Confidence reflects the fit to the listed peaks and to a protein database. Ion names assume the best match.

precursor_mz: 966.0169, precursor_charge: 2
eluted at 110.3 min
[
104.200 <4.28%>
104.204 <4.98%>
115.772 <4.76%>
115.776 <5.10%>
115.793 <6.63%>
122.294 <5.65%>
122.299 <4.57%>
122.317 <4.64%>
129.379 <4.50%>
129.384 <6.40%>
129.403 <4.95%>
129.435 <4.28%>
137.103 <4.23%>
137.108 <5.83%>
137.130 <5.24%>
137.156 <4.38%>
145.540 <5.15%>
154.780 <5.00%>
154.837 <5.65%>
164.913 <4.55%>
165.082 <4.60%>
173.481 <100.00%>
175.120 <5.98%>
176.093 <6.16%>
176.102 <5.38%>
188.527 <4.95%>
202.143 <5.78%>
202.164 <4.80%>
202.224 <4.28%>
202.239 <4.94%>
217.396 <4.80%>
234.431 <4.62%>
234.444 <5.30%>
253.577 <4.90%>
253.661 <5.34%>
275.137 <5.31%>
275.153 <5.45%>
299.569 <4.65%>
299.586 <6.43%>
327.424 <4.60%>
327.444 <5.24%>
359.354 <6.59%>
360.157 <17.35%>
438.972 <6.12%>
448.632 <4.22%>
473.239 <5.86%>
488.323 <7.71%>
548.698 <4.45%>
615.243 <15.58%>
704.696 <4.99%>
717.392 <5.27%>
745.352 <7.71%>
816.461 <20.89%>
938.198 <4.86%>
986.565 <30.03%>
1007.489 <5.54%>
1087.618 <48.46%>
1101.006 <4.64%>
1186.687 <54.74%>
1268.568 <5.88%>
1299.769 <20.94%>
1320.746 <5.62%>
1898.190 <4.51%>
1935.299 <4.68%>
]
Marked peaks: [(175.120, "y1 +R"), (488.323, "y4 +VTL"), (717.392, "y6 +ND"), (816.461, "y7 +V"), (986.565, "y9 +GI"), (1087.618, "y10 +T"), (1186.687, "y11 +V"), (1299.769, "y12 +I"), (745.352, "b7"), (615.243, "b6-NH3"), (360.157, "int. PDF"), (473.239, "int. PDFI")]
Candidate: TGNPDFIVTGIVNDVTLR
Confidence: 90%
Mods: none; Calculated mass: 1930.0160 Da; Share of listed intensity explained: 40%; Bond coverage: 8 of 17; From protein: Lipoprotein, putative (DVU_0761, Q72E18); Protein positions: 111-128; Observed mass: 1930.019 Da; Residues whose order the peaks leave open: T1-F6, G10-I11, N13-D14, V15-L17

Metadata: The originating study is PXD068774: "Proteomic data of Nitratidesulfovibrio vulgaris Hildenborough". The sample comes from Nitratidesulfovibrio vulgaris str. Hildenborough. Recorded for this sample: strain: Hildenborough DSM 644; material: whole cell pellet; treatment: no sulfamethoxazole; dose: 0 µM; medium: hydrogen, acetate, sulfate; time: day 31, late stationary phase; extract: tryptic digest of crude extract. Digested with trypsin. For these measurements the instrument was Orbitrap Fusion and fragmentation was done by HCD.